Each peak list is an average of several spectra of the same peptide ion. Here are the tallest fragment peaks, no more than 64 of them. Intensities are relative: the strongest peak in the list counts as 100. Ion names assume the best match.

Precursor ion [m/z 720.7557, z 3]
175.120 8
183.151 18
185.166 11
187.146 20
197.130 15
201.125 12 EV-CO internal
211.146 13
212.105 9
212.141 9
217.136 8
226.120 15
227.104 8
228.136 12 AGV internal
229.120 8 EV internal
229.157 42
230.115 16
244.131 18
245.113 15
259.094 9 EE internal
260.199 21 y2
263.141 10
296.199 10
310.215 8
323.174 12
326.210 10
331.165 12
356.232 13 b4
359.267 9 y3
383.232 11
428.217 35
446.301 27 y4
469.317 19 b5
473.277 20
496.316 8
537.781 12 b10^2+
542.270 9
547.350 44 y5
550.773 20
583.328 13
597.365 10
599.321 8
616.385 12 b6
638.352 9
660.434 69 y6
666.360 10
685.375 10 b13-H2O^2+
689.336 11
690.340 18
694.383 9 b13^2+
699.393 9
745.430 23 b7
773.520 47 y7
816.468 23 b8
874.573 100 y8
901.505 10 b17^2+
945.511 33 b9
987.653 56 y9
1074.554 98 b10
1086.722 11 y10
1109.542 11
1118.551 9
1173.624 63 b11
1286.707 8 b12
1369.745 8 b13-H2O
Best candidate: KAGVIFEAEEVITLLTSVLK
Certainty: very high, 99%
Intensity explained: 61%; Cleavages seen: 15 of 19; From protein: Protein SopB (sopB, P62558); Position in protein: 247-266; Organism: Escherichia coli

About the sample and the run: Sample organism: Escherichia coli. For these spectra the fragmentation method was HCD.